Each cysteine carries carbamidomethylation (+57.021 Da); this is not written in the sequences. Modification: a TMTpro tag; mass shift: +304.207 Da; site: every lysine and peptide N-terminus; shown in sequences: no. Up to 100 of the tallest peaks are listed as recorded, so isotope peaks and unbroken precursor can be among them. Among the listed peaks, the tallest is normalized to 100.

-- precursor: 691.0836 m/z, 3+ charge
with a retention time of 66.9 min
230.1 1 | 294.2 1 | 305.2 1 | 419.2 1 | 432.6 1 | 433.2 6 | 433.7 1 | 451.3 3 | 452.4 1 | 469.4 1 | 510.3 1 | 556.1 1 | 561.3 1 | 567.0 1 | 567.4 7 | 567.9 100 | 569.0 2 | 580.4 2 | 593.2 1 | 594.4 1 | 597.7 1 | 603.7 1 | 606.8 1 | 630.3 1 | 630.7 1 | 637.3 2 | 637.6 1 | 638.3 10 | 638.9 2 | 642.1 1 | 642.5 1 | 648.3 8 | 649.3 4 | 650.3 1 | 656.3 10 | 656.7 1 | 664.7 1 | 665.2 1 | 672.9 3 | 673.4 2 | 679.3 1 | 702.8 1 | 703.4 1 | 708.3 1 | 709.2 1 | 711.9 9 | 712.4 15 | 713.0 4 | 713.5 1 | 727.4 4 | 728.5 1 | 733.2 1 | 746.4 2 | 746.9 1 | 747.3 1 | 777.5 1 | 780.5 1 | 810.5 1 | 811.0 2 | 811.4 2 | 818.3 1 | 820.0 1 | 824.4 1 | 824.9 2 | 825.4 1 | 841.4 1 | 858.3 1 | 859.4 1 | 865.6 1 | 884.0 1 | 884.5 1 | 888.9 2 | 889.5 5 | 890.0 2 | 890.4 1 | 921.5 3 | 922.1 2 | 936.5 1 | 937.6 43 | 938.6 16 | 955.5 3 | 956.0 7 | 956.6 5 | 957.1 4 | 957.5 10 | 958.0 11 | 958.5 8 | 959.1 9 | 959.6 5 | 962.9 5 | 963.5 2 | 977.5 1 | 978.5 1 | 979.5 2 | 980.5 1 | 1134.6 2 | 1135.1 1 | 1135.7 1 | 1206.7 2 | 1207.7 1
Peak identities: 451.3 y1, 580.4 y2, 727.4 y3, 937.6 y5, 1206.7 y8, 433.2 b2, 1134.6 b6, 567.9 b6++, 672.9 b8++, 452.4 y1 M+1, 728.5 y3 M+1, 938.6 y5 M+1, 1207.7 y8 M+1
Candidates:
1. GAKPGDPLFEK 0.99
Modifications: only the fixed ones; Formula: C77[13C]21H158N16[15N]6O25; Theoretical neutral mass: 2070.2295 Da; Precursor mass error: -0.3 ppm; Explained intensity: 48%; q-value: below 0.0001; Protein: phospholipase C (KY5_7016, A0A291QKM9); Organism: Streptomyces formicae; Precursor neutral mass: 2070.229 Da; Stretches of unproven order: G1-A2, P4-D6, P7-L8

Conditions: Sample source (organism): Streptomyces formicae. Conditions of this sample: material: whole-cell biomass; medium: SFM agar; time: 5 days growth. The protease here was trypsin. How were the spectra acquired? On Orbitrap Eclipse, using CID. Low-resolution MS/MS; allow 0.5 m/z on fragment masses.